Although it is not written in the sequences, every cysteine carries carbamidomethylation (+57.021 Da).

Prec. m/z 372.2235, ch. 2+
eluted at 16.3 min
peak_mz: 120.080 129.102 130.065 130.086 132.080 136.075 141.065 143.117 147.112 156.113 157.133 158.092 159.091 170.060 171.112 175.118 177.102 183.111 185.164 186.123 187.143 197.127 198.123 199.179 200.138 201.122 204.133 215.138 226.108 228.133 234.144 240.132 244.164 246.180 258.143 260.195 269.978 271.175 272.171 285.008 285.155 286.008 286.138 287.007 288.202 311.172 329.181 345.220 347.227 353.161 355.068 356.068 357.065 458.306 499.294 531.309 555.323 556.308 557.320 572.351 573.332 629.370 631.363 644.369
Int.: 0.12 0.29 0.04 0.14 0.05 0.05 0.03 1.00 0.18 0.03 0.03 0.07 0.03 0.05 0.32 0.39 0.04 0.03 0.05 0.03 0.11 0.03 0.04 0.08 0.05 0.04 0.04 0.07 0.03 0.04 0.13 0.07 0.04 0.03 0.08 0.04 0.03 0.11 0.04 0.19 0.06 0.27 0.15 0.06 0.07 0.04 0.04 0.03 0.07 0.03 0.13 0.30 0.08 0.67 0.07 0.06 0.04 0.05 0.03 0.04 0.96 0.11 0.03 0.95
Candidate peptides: {"VADGLLR": "75%"}
Explained peaks:
ion	m/z
a2	143.12
y5	573.33
y6	644.37
y4	458.31
y1	175.12
b2	171.11
b3	286.14
y2-NH3	271.18
a3	258.14
y2	288.20
y1-NH3	158.09
y5-NH3	556.31
y5-H2O	555.32

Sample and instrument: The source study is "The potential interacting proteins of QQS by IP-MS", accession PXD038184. The sample was sourced from Arabidopsis thaliana. Proteins were cut into peptides with trypsin. The peptide ions were fragmented by HCD; the mass spectrometer was LTQ.